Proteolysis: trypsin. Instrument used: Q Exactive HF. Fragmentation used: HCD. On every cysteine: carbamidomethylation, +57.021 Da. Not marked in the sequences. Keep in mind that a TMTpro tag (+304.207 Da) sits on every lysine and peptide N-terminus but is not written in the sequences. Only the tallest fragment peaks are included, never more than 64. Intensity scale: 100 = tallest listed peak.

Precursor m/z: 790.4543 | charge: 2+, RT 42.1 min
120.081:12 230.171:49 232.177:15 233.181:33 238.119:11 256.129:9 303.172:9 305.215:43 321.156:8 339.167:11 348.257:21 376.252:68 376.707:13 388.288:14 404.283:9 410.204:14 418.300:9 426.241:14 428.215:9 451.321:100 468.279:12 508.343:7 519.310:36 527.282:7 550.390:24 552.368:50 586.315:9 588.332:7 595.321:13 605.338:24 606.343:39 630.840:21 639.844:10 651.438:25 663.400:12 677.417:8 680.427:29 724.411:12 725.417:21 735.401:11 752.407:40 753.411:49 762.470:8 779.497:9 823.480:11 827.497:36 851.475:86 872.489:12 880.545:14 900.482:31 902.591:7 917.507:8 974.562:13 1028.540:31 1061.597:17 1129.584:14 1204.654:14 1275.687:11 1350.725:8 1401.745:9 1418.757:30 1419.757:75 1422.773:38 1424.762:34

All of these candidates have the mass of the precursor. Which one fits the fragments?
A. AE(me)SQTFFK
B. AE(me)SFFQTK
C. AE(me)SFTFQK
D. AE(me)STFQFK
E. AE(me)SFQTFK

Option B: AE(me)SFFQTK. Matched b and y ions per candidate: 8 for A, 14 for B, 10 for C, 8 for D and 10 for E.

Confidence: 90%
Fragment matches: y1 451.321 | b1 376.252 | y2 552.368 | b4 753.411 | whole tag 305.215 | b3 606.343 | b2 519.310 | y4 827.497 | b6 1028.540 | b5 900.482 | y3 680.427 | a1 348.257 | a4 725.417 | y6 1061.597 | b7 1129.584 | y7 1204.654 | y5 974.562 | a5 872.489 | Imm-F 120.081 | y3-17 663.400 | b4-18 735.401 | b3-18 588.332